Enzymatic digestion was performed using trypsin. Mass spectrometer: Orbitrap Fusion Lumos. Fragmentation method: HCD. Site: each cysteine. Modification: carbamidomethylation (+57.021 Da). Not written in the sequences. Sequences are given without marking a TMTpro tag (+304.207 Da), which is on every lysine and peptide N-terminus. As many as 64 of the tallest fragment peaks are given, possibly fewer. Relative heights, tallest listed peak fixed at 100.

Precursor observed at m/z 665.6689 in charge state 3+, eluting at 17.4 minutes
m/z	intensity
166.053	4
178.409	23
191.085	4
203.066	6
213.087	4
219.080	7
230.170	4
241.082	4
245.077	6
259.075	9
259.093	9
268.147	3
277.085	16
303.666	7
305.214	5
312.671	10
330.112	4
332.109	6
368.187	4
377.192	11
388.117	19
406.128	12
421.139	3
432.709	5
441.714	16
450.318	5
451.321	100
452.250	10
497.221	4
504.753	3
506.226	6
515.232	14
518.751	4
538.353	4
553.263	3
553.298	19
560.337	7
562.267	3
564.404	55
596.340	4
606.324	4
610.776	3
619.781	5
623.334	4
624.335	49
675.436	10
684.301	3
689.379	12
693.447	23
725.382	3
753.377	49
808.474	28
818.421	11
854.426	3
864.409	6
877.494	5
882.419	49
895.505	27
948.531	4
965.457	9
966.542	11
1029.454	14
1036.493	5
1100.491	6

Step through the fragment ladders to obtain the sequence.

The precursor has m/z 665.6689 and charge 3+, which gives a neutral mass of 1993.985 Da.

The y series goes from the C-terminus, and its starting value is water plus a proton (19.018):
y1 451.321: +432.303 = K(+304.21)
y2 564.404: +113.083 = L/I
y3 693.447: +129.043 = E
y4 808.474: +115.027 = D
y5 895.505: +87.031 = S
y6 966.542: +71.037 = A
What remains between the final y ion and the whole peptide (MH+)? 1028.45 = a gap (residues unknown)

From the N-terminus, the b series, with one proton (1.007) as its origin:
b1 452.250: +451.243 = M(+15.99) with the terminal +304.21
b2 553.298: +101.048 = T
b3 624.335: +71.037 = A
b4 753.377: +129.042 = E
b5 882.419: +129.042 = E
b6 1029.454: +147.035 = M(+15.99)
b7 1100.491: +71.037 = A

Sequence matched: M(ox)TAEEM(ox)ASDELK (theoretical mass 1993.983 Da). The ladders do not distinguish L from I.

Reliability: 0.99
Annotated peaks: y1 451.32; y2 564.40; b4 753.38; b5 882.42; b3 624.34; y4 808.47; y5 895.51; y3 693.45; int(EEM(ox)-H2O) 388.12; b2 553.30; int(EM(ox)) 277.09; b6 1029.45; int(EEM(ox)) 406.13; b4-CH4SO 689.38; b5-CH4SO 818.42; y6 966.54; b1 452.25; y3-H2O 675.44; b6-CH4SO 965.46; int(EE) 259.09; int(EM(ox)-H2O) 259.08; b3-CH4SO 560.34; int(M(ox)A) 219.08; b7 1100.49; int(SDE) 332.11; b5-H2O 864.41; int(DE) 245.08; int(SD) 203.07; y5-H2O 877.49; b7-CH4SO 1036.49; whole tag 305.21; b3-H2O 606.32; int(M(ox)A-CO) 191.09; y6-H2O 948.53; a3 596.34; int(EE-H2O) 241.08; a5 854.43; a4 725.38; int(M(ox)ASD) 421.14